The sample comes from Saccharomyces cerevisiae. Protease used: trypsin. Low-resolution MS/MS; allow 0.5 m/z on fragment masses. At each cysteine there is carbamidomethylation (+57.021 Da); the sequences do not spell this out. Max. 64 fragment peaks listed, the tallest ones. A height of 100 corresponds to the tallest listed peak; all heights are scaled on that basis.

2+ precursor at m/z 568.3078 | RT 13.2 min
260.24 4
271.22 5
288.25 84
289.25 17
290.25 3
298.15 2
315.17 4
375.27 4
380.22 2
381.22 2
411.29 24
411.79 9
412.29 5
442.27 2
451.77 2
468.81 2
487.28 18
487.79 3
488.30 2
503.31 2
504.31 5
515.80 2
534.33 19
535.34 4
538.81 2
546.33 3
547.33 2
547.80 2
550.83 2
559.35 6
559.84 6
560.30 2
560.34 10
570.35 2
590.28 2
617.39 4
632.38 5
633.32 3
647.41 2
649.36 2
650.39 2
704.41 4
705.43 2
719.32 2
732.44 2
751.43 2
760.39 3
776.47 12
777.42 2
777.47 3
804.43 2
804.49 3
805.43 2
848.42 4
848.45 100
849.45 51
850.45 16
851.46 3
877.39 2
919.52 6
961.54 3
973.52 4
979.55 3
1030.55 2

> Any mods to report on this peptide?
No modification to report.

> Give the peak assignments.
y7 or b8 at 848.45, y2 at 288.25, b5 at 487.28, precursor-H2O^2 at 559.35, y8 at 919.52, y2-NH3 at 271.22, y5-NH3 at 632.38, a3 at 260.24, y6-NH3 at 760.39, b9 at 961.54, y5-NH3+i at 633.32, y9-H2O at 1030.55

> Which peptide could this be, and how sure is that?
SEAAQFTLLR, 0.99

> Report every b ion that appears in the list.
b5 and b9.

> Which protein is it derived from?
Uncharacterized protein YBR184W (YBR184W, P38299), residues 338 to 347.

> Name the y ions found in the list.
y2 and y8.

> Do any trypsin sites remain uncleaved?
Missed cleavages: none.